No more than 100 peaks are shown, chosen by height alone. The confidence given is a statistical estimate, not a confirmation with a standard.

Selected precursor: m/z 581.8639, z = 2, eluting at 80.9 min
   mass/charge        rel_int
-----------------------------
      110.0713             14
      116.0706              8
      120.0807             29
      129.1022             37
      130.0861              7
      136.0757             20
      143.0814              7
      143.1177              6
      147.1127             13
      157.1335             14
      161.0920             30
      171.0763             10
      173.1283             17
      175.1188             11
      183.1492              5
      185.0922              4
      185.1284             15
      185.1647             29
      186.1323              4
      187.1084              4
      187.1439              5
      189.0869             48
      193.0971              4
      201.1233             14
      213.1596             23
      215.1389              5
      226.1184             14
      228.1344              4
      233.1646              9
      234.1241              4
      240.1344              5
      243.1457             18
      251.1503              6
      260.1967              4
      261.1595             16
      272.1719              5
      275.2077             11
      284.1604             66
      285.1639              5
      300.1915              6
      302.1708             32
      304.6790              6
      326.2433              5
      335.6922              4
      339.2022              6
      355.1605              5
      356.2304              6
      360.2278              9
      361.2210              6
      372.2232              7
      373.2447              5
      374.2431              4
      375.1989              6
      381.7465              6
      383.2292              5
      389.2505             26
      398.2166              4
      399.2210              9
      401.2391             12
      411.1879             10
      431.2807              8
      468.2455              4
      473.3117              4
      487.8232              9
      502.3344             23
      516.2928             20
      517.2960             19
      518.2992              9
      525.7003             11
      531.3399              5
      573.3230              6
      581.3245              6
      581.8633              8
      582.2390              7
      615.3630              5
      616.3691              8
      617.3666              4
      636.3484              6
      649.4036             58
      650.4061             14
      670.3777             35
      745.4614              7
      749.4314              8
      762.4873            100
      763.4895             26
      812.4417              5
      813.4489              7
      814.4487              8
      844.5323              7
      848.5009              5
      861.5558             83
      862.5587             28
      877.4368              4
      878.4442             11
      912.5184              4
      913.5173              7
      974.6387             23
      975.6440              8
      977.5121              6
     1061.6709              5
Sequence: TSIVLFLNKK - secure
Modified residues: none | Molecular formula: C55H95N13O14 | Monoisotopic mass: 1161.7121 Da | Explained intensity: 69% | Bonds covered: 9 of 9 | Observed mass: 1161.713 Da | Peptide ends: one end was not made by the enzyme
Ion assignments:
  147.1127 y1
  275.2077 y2
  389.2505 y3
  502.3344 y4
  649.4036 y5
  762.4873 y6
  381.7465 y6^2
  861.5558 y7
  431.2807 y7^2
  974.6387 y8
  487.8232 y8^2
  1061.6709 y9
  531.3399 y9^2
  189.0869 b2
  302.1708 b3
  401.2391 b4
  129.1022 y1-18
  130.0861 y1-17
  372.2232 y3-17
  745.4614 y6-17
  844.5323 y7-17
  171.0763 b2-18
  284.1604 b3-18
  383.2292 b4-18
  161.0920 a2
  373.2447 a4
  581.8633 parent^2
  173.1283 int. SI-28
  185.1647 int. IV-28
  201.1233 int. SI
  213.1596 int. IV
  228.1344 int. LN
  233.1646 int. LF-28
  243.1457 int. NK
  261.1595 int. LF
  300.1915 int. SIV
  326.2433 int. IVL
  356.2304 int. LNK
  360.2278 int. VLF
  374.2431 int. LFL
  473.3117 int. IVLF
  120.0807 imm F
  285.1639 b3-18 iso1
  650.4061 y5 iso1
  763.4895 y6 iso1
  862.5587 y7 iso1
  975.6440 y8 iso1

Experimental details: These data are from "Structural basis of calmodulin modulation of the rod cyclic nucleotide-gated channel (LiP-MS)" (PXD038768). Organism: Bos taurus. Proteins were subjected to digestion with trypsin. The measurements used Orbitrap Exploris 480 as the mass spectrometer and HCD for fragmentation.